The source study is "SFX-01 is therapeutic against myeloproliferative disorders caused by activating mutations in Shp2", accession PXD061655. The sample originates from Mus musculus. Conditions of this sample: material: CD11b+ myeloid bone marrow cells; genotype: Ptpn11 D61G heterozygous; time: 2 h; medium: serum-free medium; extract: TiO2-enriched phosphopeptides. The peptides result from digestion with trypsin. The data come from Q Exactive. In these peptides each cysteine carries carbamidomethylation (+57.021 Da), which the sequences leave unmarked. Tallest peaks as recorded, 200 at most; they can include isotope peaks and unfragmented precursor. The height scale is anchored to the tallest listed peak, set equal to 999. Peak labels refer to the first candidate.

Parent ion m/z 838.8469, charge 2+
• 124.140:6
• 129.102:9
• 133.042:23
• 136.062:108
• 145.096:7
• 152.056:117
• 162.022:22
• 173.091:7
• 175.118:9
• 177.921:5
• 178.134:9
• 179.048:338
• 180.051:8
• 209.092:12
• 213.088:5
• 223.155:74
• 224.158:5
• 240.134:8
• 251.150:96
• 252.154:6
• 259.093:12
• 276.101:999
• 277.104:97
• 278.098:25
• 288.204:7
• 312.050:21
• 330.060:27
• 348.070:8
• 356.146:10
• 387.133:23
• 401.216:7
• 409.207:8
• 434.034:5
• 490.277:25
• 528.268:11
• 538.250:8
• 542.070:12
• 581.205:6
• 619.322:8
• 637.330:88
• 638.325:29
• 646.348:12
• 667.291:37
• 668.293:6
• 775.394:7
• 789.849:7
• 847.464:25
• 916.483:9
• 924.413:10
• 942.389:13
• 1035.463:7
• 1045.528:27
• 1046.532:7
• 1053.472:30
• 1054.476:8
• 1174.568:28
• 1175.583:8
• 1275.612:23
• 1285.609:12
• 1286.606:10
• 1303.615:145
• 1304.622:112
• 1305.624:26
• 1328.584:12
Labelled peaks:
179.048	y1
276.101	y2
251.150	b2
637.330	b5
847.464	b7
387.133	y3-H2O
942.389	y8-H3PO4
490.277	b4-H2O
619.322	b5-H2O
916.483	b8-H3PO4
1045.528	b9-H3PO4
1174.568	b10-H3PO4
1303.615	b11-H3PO4
223.155	a2
259.093	EE internal
356.146	EEP internal
133.042	immonium C(cam)
180.051	y1 iso1
224.158	a2 iso1
252.154	b2 iso1
277.104	y2 iso1
1046.532	b9-H3PO4 iso1
1304.622	b11-H3PO4 iso1
1305.624	b11-H3PO4 iso2
Peptide candidates:
- HIKEEPLS[+79.9663]EEEPC [99%]
PTMs: phosphorylation on S8 | Elemental formula: C67H106N17O29PS | Theoretical neutral mass: 1675.6801 Da | Precursor error: -0.5 ppm | Bond coverage: 5 of 12 | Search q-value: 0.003 | Protein match: Nucleolar protein 58 (Nop58, Q6DFW4) | Location: 502-514 | Species: Mus musculus